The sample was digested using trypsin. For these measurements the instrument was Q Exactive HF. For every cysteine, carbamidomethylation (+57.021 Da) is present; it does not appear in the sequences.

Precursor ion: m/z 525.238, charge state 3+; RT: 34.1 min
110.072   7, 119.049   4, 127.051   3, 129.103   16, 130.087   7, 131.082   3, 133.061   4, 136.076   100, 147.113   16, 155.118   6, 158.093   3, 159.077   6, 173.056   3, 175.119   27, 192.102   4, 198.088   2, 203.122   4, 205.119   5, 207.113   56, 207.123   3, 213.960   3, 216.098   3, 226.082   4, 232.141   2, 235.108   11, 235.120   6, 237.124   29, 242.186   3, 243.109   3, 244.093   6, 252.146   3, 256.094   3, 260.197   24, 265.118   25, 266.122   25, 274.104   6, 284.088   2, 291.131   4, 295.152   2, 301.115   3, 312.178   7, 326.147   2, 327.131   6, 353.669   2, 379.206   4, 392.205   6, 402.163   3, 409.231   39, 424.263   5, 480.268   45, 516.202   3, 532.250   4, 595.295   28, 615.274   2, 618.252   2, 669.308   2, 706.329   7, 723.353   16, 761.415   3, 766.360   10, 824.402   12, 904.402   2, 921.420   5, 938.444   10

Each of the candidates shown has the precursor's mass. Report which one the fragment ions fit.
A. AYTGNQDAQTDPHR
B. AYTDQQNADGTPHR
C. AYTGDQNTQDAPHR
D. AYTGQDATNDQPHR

The answer is C. The b and y ion matches total 6 for A, 5 for B, 10 for C and 7 for D.

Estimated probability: 0.99
Ion assignments: 110.072 is immonium H | 131.082 is int TG-CO | 136.076 is immonium Y | 158.093 is y1-NH3 | 159.077 is int TG | 173.056 is int GD | 175.119 is y1 | 198.088 is int NT-H2O | 205.119 is y3++ | 207.113 is a2 | 207.123 is int PH-CO | 216.098 is int NT | 235.108 is b2 | 235.120 is int PH | 237.124 is int YT-CO | 243.109 is int QN | 244.093 is int DQ | 256.094 is int TGD-H2O | 265.118 is int YT | 274.104 is int TGD | 295.152 is y2-NH3 | 301.115 is int GDQ | 312.178 is y2 | 353.669 is y6-NH3++ | 392.205 is y3-NH3 | 402.163 is int TGDQ | 409.231 is y3 | 480.268 is y4 | 595.295 is y5 | 618.252 is b6-H2O | 706.329 is y6-NH3 | 723.353 is y6 | 824.402 is y7 | 921.420 is y8-NH3 | 938.444 is y8